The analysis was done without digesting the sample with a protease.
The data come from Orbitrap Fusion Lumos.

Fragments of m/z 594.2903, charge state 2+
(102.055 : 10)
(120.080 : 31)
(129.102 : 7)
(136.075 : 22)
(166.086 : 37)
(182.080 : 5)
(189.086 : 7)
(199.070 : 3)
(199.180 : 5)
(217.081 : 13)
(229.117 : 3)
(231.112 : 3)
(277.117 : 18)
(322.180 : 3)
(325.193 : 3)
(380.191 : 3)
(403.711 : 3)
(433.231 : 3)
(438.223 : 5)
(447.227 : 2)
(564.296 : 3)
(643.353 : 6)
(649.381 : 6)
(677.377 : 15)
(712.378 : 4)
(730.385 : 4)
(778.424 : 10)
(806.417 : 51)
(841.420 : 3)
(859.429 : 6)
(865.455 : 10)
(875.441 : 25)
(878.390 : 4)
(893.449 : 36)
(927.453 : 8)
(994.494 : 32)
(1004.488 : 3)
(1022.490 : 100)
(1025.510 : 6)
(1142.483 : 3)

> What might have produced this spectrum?
YPRFLESEF
Confidence: 99%
Not ruled out: none in contention

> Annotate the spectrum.
166.09 = y1+, 927.45 = y7+, 564.30 = b4+, 677.38 = b5+, 806.42 = b6+, 403.71 = b6++, 893.45 = b7+, 447.23 = b7++, 1022.49 = b8+, 277.12 = y2-H2O+, 875.44 = b7-H2O+, 438.22 = b7-H2O++, 1004.49 = b8-H2O+, 649.38 = a5+, 778.42 = a6+, 865.46 = a7+, 994.49 = a8+, 189.09 = internal ES-CO, 199.07 = internal ES-H2O, 217.08 = internal ES, 643.35 = internal PRFLE, 730.39 = internal PRFLES, 102.06 = E immonium, 120.08 = F immonium, 136.08 = Y immonium

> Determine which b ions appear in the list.
b4, b5, b6, b7 and b8.